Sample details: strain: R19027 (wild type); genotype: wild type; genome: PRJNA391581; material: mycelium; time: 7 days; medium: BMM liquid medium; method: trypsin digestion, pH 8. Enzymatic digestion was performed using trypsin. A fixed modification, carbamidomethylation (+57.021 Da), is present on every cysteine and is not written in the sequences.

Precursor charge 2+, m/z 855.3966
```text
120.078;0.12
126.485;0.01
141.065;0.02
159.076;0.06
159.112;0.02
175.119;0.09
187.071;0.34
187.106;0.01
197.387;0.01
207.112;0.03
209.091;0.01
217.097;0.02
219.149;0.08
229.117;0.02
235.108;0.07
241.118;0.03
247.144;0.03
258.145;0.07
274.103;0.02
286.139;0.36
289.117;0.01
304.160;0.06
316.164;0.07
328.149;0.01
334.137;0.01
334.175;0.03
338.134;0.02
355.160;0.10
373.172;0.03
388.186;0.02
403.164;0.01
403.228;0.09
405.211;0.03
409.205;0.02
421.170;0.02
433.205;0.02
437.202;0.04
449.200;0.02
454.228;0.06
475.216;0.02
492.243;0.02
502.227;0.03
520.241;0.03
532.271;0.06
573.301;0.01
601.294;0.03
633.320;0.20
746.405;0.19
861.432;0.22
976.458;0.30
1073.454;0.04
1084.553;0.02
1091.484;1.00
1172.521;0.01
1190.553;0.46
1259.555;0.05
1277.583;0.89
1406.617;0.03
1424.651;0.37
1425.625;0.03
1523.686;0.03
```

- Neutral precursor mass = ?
  Take the m/z, subtract 1.00728, multiply what remains by 2, and you get 1708.779 Da.

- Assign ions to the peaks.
  - 159.08: a2
- 159.11: int SV-CO
- 175.12: y1
- 187.07: b2
- 187.11: int SV
- 207.11: int FS-CO
- 217.10: int FS-H2O
- 219.15: int VF-CO
- 229.12: int EV
- 235.11: int FS
- 247.14: int VF
- 258.15: a3
- 286.14: b3
- 304.16: y2
- 316.16: int VFS-H2O
- 334.18: int VFS
- 403.23: y3
- 405.21: a4
- 433.21: b4
- 449.20: int FSVD
- 492.24: a5
- 502.23: b5-H2O
- 520.24: b5
- 532.27: y4
- 601.29: b6-H2O
- 633.32: y5
- 746.41: y6
- 861.43: y7
- 976.46: y8
- 1091.48: y9
- 1190.55: y10
- 1277.58: y11
- 1406.62: b13
- 1424.65: y12

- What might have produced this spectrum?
  GEVFSVDDDITEVER
Probability correct: 0.99

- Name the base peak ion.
  That peak, m/z 1091.484, is y9: the last 9 residues (DDDITEVER), charge 1+.